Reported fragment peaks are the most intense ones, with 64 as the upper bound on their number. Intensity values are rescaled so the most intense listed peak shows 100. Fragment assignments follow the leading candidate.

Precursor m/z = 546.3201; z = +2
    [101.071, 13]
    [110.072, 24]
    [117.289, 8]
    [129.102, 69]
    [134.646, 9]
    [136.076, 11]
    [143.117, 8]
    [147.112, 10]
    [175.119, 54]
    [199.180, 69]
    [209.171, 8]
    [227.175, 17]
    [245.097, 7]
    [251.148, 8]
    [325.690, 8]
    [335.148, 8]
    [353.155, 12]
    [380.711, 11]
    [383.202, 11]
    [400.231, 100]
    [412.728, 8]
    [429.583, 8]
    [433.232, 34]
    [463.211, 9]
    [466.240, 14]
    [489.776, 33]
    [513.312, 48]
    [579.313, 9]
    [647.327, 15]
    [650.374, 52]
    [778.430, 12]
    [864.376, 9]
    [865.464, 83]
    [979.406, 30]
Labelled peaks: 175.12: y1; 400.23: y3; 513.31: y4; 650.37: y5; 325.69: y5^2; 778.43: y6; 865.46: y7; 433.23: y7^2; 489.78: y8^2; 227.18: b2; 383.20: y3-17; 199.18: a2; 251.15: internal HL; 335.15: internal SQH-18; 353.16: internal SQH; 466.24: internal LSQH; 101.07: Imm-Q; 110.07: Imm-H
Rank 1: LLSQHLPQR
Estimated confidence: very high
Modified residues: none
Chemical formula: C48H82N16O13
Precursor mass error: +0.8 ppm
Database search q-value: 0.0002
Protein: FYVE, RhoGEF and PH domain-containing protein 4 (FGD4, Q96M96)
Position in protein: 66-74
Measured neutral mass: 1090.626 Da
Residues whose order the peaks leave open: P7-Q8

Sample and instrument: The sample comes from Homo sapiens. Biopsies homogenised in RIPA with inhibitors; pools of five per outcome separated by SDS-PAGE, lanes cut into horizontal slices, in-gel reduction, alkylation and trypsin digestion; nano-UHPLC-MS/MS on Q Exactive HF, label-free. Sample conditions: run type: fraction series; material: kidney cortex biopsy, pooled; fraction: gel slice 07. Cleavage enzyme: trypsin. MS used: Q Exactive HF.